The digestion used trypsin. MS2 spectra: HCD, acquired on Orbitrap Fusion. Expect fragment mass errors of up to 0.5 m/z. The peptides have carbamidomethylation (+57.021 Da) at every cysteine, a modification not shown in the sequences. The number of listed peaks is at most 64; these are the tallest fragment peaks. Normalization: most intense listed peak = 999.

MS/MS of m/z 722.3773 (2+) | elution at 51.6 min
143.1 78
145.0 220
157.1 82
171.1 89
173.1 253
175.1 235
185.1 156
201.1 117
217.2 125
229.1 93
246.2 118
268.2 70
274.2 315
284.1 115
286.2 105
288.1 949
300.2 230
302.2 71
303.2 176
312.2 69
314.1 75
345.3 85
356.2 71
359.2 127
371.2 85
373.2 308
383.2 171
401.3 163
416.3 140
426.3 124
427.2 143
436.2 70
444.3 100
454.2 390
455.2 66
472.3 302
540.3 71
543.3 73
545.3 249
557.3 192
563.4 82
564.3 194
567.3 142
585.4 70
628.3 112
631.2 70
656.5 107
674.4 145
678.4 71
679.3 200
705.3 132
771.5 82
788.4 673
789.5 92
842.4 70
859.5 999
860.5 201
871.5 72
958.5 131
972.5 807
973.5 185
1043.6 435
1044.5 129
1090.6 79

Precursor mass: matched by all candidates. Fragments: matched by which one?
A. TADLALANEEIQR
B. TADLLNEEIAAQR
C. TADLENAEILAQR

Best fit: A
Series b and y, matched ions: 15 for A, 7 for B and 6 for C.

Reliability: 0.99
Fragment assignments:
m/z 145.0: a2+
m/z 157.1: y1-H2O+
m/z 173.1: b2+
m/z 175.1: y1+
m/z 286.2: y2-NH3+
m/z 288.1: b3+
m/z 303.2: y2+
m/z 373.2: a4+
m/z 383.2: b4-H2O+
m/z 401.3: b4+
m/z 416.3: y3+
m/z 444.3: a5+
m/z 454.2: b5-H2O+
m/z 472.3: b5+
m/z 545.3: y4+
m/z 567.3: b6-H2O+
m/z 585.4: b6+
m/z 674.4: y5+
m/z 788.4: y6+
m/z 789.5: y6+ isotope
m/z 842.4: y7-NH3+
m/z 859.5: y7+
m/z 860.5: y7+ isotope
m/z 871.5: a9+
m/z 972.5: y8+
m/z 973.5: y8+ isotope
m/z 1043.6: y9+
m/z 1044.5: y9+ isotope